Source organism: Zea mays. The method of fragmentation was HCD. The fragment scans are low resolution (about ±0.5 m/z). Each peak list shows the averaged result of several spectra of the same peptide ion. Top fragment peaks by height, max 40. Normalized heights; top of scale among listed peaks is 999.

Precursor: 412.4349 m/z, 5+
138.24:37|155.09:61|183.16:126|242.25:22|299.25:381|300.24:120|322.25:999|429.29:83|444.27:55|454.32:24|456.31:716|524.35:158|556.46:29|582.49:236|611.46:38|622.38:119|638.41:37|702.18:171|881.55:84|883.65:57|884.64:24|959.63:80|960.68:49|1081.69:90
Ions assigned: a3 (299.25); y2 (322.25); b4 (456.31); y4 (524.35); b6-H2O (638.41); y12++ (702.18); y8 (959.63); y8 13C (960.68); b10-H2O (1081.69)
Assignment: RGIEVTSISRPIKPSDFR [0.90]
Formula: C90H152N28O27
Intensity explained: 71%
Bonds covered: 5 of 17